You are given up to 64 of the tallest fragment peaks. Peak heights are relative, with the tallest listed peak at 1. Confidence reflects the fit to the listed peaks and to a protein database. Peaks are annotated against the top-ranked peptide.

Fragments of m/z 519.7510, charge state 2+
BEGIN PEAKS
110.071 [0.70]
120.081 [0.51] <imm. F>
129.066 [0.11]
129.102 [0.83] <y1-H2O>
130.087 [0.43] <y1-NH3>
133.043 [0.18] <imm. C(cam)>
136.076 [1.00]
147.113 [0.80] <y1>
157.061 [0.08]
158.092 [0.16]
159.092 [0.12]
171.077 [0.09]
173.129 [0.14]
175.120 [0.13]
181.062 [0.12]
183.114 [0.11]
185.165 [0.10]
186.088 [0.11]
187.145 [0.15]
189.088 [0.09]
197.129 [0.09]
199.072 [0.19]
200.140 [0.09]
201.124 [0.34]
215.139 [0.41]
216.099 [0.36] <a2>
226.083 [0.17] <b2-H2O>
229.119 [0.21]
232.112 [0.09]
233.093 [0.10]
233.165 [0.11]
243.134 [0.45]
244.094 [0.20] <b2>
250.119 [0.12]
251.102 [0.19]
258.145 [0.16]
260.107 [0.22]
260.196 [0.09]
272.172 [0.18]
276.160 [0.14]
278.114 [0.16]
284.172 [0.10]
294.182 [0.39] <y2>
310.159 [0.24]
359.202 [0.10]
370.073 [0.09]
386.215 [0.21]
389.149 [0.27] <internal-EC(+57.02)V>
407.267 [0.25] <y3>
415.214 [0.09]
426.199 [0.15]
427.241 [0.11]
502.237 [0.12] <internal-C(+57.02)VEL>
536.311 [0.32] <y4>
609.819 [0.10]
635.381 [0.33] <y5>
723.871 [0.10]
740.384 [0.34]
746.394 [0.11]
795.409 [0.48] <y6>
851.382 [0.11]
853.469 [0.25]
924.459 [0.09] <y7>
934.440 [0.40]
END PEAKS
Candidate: NEC(+57.02)VELFK, probability 0.99
Modifications: carbamidomethylation on C3
Formula: C45H71N11O15S
Intensity explained: 39%
Bond coverage: 7 of 7
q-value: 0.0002
Neutral mass: 1037.487 Da

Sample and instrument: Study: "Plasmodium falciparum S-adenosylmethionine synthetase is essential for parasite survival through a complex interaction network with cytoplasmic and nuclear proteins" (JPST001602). Recorded for this sample: organism: Plasmodium falciparum; strain: NF54; extract: streptavidin pull-down of biotinylated proteins; method: nanoLC-MS/MS Orbitrap Exploris 480 DDA positive mode. The peptides result from digestion with trypsin. How were the ions fragmented? By HCD.